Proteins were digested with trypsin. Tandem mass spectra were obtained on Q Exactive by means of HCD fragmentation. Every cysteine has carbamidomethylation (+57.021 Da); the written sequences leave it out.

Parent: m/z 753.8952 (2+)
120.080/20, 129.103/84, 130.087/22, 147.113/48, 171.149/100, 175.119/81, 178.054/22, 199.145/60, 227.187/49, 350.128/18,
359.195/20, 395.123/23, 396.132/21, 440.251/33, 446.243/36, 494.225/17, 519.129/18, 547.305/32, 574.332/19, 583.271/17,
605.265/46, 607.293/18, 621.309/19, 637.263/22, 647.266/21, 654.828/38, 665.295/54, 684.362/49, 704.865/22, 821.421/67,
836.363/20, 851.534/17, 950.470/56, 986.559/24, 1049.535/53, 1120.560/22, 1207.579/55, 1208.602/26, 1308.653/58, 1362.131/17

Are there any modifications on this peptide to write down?
No.

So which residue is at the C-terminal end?
Arginine (R).

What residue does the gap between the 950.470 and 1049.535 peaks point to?
The difference is 99.065, which corresponds to valine (V), residue mass 99.068.

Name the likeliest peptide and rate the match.
1) VVTSAVEHHCVLR 0.99

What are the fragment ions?
| m/z | ion |
|---|---|
| 175.119 | y1 |
| 547.305 | y4 |
| 684.362 | y5 |
| 821.421 | y6 |
| 950.470 | y7 |
| 1049.535 | y8 |
| 1120.560 | y9 |
| 1308.653 | y11 |
| 654.828 | y11++ |
| 199.145 | b2 |
| 440.251 | b5-H2O |
| 171.149 | a2 |
| 359.195 | internal VTSA |

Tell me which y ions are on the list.
y1, y4, y5, y6, y7, y8, y9 and y11.

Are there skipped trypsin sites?
Zero missed sites.

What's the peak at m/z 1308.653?
Peak m/z 1308.653 -> y11: the last 11 residues (TSAVEHHCVLR), charge 1+.

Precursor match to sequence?
theoretical_mz=753.8959; error=-1.0 ppm.